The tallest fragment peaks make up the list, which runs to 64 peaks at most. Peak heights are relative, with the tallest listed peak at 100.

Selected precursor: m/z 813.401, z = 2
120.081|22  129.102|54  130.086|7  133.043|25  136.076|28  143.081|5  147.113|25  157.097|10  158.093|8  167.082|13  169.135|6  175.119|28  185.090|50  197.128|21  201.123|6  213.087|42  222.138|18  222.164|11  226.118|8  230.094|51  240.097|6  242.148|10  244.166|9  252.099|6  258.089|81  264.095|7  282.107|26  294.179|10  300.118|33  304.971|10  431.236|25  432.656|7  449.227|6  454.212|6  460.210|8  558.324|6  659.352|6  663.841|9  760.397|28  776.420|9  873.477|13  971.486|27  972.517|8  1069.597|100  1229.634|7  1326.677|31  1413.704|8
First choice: DPSPC(cam)PVITVEHFK - 99%
Formula: C73H112N18O22S
Monoisotopic mass: 1624.7919 Da
Backbone bonds with an ion: 10 of 13
Source protein: AP2 associated kinase 1 (Aak1, A0A571BEI2)
Location: 141-154
Organism: Mus musculus
Peak labels:
120.081|22 [F immonium]  129.102|54 [y1-H2O+]  130.086|7 [y1-NH3+]  133.043|25 [C(cam) immonium]  136.076|28 [n/a]  143.081|5 [n/a]  147.113|25 [y1+]  157.097|10 [n/a]  158.093|8 [n/a]  167.082|13 [n/a]  169.135|6 [n/a]  175.119|28 [n/a]  185.090|50 [a2+]  197.128|21 [int PV]  201.123|6 [int TV]  213.087|42 [b2+]  222.138|18 [n/a]  222.164|11 [n/a]  226.118|8 [n/a]  230.094|51 [int PC(cam)-CO]  240.097|6 [n/a]  242.148|10 [n/a]  244.166|9 [n/a]  252.099|6 [n/a]  258.089|81 [int PC(cam)]  264.095|7 [n/a]  282.107|26 [b3-H2O+]  294.179|10 [y2+]  300.118|33 [b3+]  304.971|10 [n/a]  431.236|25 [y3+]  432.656|7 [n/a]  449.227|6 [n/a]  454.212|6 [int PC(cam)PV]  460.210|8 [n/a]  558.324|6 [n/a]  659.352|6 [y5+]  663.841|9 [y11++]  760.397|28 [y6+]  776.420|9 [n/a]  873.477|13 [y7+]  971.486|27 [n/a]  972.517|8 [n/a]  1069.597|100 [y9+]  1229.634|7 [y10+]  1326.677|31 [y11+]  1413.704|8 [y12+]

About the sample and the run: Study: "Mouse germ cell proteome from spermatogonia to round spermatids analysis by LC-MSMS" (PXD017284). Sample species: Mus musculus. The sample: material: male germ cells; fraction: fraction 2. For digestion, trypsin was used. Peptides were fragmented with HCD and the spectra were recorded on Q Exactive HF.